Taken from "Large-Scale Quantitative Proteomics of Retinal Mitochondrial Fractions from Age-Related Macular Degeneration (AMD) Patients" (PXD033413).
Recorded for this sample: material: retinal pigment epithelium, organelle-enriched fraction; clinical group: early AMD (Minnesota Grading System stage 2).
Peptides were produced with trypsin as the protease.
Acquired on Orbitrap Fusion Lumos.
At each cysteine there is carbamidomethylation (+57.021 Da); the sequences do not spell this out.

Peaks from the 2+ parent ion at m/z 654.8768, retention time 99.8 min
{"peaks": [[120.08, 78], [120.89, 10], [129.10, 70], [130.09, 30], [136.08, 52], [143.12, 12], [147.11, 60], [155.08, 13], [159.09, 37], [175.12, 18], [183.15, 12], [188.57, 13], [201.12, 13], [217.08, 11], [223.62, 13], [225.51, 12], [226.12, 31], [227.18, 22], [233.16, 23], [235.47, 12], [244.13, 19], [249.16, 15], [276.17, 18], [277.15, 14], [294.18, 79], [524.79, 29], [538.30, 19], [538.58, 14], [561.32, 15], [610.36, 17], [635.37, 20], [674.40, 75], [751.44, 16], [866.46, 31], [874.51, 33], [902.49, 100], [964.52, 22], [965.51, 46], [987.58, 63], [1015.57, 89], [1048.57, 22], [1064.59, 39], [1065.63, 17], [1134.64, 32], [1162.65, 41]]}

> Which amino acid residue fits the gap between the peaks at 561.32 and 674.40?
Gap: 113.08 | Match: leucine or isoleucine (L/I) | Residue mass: 113.08

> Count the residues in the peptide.
A total of 10 residues.

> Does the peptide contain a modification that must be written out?
No, none to report.

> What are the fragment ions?
120.08  imm(F)
129.10  y1-H2O
130.09  y1-NH3
136.08  imm(Y)
147.11  y1
276.17  y2-H2O
277.15  y2-NH3
294.18  y2
538.30  y4
561.32  b4
635.37  y5
674.40  b5
902.49  b7
987.58  a8
1015.57  b8
1134.64  a9
1162.65  b9

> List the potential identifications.
RQLYLPMLFK (confidence 99%)

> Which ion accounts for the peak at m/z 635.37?
mz=635.37; ion=y5; description=the last 5 residues (PMLFK), charge 1+

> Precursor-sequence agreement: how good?
The m/z should be 654.8785 in theory, so the error is -2.6 ppm.

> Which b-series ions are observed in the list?
b4, b5, b7, b8 and b9.

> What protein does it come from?
Exportin-1 (XPO1, O14980), residues 406 to 415.